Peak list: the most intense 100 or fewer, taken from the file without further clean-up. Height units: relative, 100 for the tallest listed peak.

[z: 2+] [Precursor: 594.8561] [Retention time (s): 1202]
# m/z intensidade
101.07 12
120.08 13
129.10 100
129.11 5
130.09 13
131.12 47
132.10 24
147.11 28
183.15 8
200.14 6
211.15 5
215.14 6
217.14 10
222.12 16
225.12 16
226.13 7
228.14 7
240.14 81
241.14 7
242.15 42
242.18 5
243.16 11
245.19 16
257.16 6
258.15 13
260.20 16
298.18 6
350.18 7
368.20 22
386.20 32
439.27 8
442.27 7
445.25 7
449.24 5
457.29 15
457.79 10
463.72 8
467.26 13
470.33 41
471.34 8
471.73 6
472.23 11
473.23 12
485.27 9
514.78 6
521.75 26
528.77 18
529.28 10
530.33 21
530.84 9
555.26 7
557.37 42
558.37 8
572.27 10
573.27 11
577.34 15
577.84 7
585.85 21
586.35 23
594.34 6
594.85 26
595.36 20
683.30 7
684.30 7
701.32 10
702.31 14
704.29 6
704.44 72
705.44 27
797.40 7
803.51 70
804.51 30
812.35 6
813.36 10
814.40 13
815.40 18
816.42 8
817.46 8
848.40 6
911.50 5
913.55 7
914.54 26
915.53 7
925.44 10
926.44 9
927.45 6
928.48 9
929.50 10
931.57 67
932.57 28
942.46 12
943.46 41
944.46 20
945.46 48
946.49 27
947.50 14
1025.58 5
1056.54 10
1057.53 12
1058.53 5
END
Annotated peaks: y(1) (147.11) | y(2) (260.20) | y(4) (470.33) | y(5) (557.37) | y(6) (704.44) | y(7) (803.51) | y(8) (931.57) | y(9)++ (530.33) | b(2) (258.15) | b(3) (386.20) | b(4) (485.27) | b(7) (816.42) | y(1)-H2O (129.10) | y(1)-NH3 (130.09) | y(8)-H2O (913.55) | y(8)-NH3 (914.54) | b(2)-H2O (240.14) | b(3)-H2O (368.20) | b(4)-H2O (467.26) | b(8)-H2O (911.50) | p-H2O++ (585.85) | p++ (594.85) | internal PI-CO (183.15) | internal QV-CO (200.14) | internal PI (211.15) | internal QV (228.14) | internal KQ (257.16) | internal SPI (298.18) | internal FSPI (445.25) | imm Q (101.07) | imm F (120.08) | b(2)-H2O M+1 (241.14) | y(4) M+1 (471.34) | y(9)++ M+1 (530.84) | y(5) M+1 (558.37) | p-H2O++ M+1 (586.35) | y(6) M+1 (705.44) | y(7) M+1 (804.51) | y(8) M+1 (932.57)
Ranking:
#1 EKQVFSPIIK, 0.99
PTMs: none; Elemental formula: C56H93N13O15; Calculated monoisotopic mass: 1187.6914 Da; Precursor mass error: +5.2 ppm; Neutral mass: 1187.698 Da; Peptide ends: one end was not made by the enzyme

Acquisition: Sampled organism(s): Desulfofundulus sp. TPOSR. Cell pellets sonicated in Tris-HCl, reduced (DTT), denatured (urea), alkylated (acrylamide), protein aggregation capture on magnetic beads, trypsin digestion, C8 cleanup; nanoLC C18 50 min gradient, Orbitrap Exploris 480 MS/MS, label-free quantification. Sample conditions: strain: TPOSR (DSM 110707); genome: GCF_011393055.1; material: cells; time: mid-exponential phase. enzyme=trypsin. The spectra come from Orbitrap Exploris 480, and fragmentation was by HCD.